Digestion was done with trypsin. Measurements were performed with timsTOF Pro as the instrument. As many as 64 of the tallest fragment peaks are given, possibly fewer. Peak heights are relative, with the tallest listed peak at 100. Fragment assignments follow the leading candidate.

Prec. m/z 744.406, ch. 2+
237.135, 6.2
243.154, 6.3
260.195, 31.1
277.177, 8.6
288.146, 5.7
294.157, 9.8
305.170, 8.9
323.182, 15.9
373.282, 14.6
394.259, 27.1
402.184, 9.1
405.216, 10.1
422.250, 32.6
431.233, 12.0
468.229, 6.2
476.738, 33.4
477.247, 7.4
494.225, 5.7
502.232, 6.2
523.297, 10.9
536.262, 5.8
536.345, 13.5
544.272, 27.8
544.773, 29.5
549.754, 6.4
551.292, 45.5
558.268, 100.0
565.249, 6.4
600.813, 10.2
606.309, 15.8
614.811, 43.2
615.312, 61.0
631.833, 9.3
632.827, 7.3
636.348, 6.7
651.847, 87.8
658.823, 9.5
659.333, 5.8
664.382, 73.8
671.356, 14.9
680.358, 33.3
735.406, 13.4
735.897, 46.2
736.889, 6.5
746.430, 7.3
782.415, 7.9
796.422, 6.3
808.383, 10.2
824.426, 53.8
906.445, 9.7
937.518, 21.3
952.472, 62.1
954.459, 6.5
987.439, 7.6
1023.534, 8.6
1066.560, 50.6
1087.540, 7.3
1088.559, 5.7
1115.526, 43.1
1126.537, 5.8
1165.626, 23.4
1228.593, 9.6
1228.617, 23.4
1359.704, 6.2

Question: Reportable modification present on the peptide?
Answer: Yes; carbamidomethylation on C7.

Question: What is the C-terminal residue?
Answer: Lysine, written K.

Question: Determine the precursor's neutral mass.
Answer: With 1.00728 as the proton mass, (m/z − 1.00728) × 2 = 1486.797 Da.

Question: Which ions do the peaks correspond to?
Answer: 260.20 y2 +IK; 373.28 y3 +L; 536.35 y4 +Y; 824.43 y6 +C[Carbamidomethyl]Q; 937.52 y7 +I; 1066.56 y8 +E; 1165.63 y9 +V; 651.85 y10 2+ +H; 1359.70 y11 +G; 680.36 y11 2+; 323.18 b3 +KGH; 422.25 b4 +V; 551.29 b5 +E; 664.38 b6 +I; 952.47 b8 +C[Carbamidomethyl]Q; 476.74 b8 2+; 1115.53 b9 +Y; 558.27 b9 2+; 1228.62 b10 +L; 614.81 b10 2+; 671.36 b11 2+ +I; 305.17 b3-H2O; 468.23 b8-NH3 2+; 549.75 b9-NH3 2+; 394.26 a4; 523.30 a5; 1087.54 a9; 735.41 precursor-H2O 2+; 735.90 precursor-NH3 2+; 237.14 internal HV; 294.16 internal GHV; 405.22 internal QYL; 502.23 internal VEIC[Carbamidomethyl]; 615.31 b10 2+ 13C

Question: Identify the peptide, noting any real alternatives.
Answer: KGHVEIC[Carbamidomethyl]QYLIK (99%)

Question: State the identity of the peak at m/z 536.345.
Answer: The identity of the m/z 536.345 peak is y4: the last 4 residues (YLIK), charge 1+.

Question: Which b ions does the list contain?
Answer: b3, b4, b5, b6, b8, b9, b10 and b11.